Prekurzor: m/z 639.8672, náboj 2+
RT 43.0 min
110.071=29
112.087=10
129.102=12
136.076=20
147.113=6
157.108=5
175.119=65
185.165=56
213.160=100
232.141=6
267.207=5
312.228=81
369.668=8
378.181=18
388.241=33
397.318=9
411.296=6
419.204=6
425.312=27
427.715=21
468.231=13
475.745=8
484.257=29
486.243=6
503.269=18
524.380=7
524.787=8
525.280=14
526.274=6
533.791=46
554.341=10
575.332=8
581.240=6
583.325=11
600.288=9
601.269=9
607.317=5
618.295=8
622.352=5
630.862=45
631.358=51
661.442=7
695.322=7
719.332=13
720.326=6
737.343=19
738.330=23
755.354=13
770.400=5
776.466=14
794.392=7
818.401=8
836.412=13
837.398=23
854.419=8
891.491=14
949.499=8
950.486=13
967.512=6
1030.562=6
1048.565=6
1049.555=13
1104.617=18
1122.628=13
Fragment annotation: 175.12 y1 +R, 388.24 y3 +GR, 503.27 y4 +D, 618.30 y5 +D, 755.35 y6 +H, 378.18 y6^2, 854.42 y7 +V, 427.72 y7^2, 967.51 y8 +I, 484.26 y8^2, 533.79 y9^2 +V, 583.33 y10^2 +V, 213.16 b2 +LV, 312.23 b3 +V, 425.31 b4 +I, 524.38 b5 +V, 661.44 b6 +H, 776.47 b7 +D, 891.49 b8 +D, 1104.62 b10 +GR, 157.11 y1-H2O, 486.24 y4-NH3, 600.29 y5-H2O, 601.27 y5-NH3, 737.34 y6-H2O, 738.33 y6-NH3, 369.67 y6-NH3^2, 836.41 y7-H2O, 837.40 y7-NH3, 419.20 y7-NH3^2, 949.50 y8-H2O, 950.49 y8-NH3, 475.75 y8-NH3^2, 1048.57 y9-H2O, 1049.56 y9-NH3, 524.79 y9-H2O^2, 525.28 y9-NH3^2, 185.17 a2, 397.32 a4, 630.86 precursor-H2O^2, 631.36 precursor-NH3^2, 411.30 internal VVIV, 110.07 immonium H, 112.09 immonium R-NH3
Peptide candidates: {"LVVIVHDDGRR": 0.99}
Mods: none; Molecular formula: C55H95N19O16; Calculated mass: 1277.7204 Da; Bonds covered: 9 of 10; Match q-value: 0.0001; Taxon: Dehalobacter restrictus; Observed mass: 1277.720 Da; Residues whose order the peaks leave open: G9-R10

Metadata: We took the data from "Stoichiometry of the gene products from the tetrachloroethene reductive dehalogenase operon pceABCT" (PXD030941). Sample organism: Dehalobacter restrictus. Sonication lysis, ultracentrifugation into soluble and membrane fractions, RapiGest, reduction/alkylation, Trypsin/LysC digestion, C18 stage tip; nanoLC C18 150 min gradient on Orbitrap Exploris 480, DDA top10 HCD. The enzyme used for digestion was trypsin. Measured on Orbitrap Exploris 480 (HCD).